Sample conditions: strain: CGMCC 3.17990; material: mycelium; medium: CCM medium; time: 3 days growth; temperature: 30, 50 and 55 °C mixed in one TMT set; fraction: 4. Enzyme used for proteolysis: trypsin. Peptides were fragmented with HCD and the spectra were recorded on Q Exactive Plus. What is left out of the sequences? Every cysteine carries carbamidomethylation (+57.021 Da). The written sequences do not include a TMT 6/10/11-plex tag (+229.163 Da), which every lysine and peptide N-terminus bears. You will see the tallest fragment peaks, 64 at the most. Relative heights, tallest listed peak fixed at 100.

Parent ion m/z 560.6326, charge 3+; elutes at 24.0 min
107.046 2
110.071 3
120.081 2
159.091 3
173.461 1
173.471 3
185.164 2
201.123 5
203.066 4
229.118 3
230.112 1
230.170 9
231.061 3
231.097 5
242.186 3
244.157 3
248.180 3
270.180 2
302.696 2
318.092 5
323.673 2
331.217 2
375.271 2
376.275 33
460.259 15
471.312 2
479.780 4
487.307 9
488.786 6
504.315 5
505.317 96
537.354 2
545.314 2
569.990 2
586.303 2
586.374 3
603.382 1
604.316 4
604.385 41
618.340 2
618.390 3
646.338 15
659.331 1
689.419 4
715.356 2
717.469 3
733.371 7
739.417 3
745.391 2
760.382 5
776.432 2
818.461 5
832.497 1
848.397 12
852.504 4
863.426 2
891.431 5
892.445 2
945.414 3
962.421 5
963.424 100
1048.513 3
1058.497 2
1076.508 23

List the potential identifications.
TEWSDDLVEK
Assignment confidence: 99%

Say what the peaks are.
b6 963.424 | y2 505.317 | y3 604.385 | y1 376.275 | b7 1076.508 | b2 460.259 | b3 646.338 | b5 848.397 | cleaved tag 230.170 | y2-H2O 487.307 | b4 733.371 | internal SDD 318.092 | internal DL-CO 201.123 | internal SD 203.066 | imm W 159.091 | b6-H2O 945.414 | internal DL 229.118 | a7 1048.513 | y2-H2O++ 244.157 | y3-H2O 586.374 | y4 717.469 | internal DD 231.061 | b1 331.217 | b4-H2O 715.356 | a3 618.340 | b7-H2O 1058.497 | y3++ 302.696 | y5 832.497

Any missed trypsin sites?
Count: 0.

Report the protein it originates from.
leucine--tRNA ligase (CTHT_0015400, G0S1Z5, Chaetomium thermophilum), residues 677 to 686.

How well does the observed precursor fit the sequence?
The calculated m/z is 560.6346, so the error is -3.6 ppm.

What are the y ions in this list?
y1, y2, y3, y4 and y5.